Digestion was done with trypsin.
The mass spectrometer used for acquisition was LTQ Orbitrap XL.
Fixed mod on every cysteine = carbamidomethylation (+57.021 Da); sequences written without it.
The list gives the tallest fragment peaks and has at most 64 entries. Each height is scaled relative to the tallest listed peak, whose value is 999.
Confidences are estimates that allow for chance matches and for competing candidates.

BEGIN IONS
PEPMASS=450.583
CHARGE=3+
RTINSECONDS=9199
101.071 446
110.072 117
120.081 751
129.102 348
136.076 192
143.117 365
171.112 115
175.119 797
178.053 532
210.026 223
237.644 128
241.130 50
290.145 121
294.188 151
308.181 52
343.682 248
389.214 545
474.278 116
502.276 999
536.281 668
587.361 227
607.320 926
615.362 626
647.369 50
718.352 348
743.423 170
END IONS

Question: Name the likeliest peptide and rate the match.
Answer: TRPFLQAFVDR
Confidence: 99%
Other contenders: none in contention

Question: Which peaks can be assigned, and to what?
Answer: imm(Q) 101.071; imm(F) 120.081; y1 175.119; b2-NH3 241.130; y2 290.145; b5^2 308.181; y3 389.214; a4 474.278; b4 502.276; y4 536.281; y5 607.320; b5 615.362; y6-NH3 718.352; b6 743.423

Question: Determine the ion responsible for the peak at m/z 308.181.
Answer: That's b5^2 at m/z 308.181, in other words the first 5 residues (TRPFL), charge 2+.

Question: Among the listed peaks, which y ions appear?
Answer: y1, y2, y3, y4 and y5.

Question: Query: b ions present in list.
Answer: b4, b5 and b6.

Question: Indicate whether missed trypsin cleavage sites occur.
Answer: None.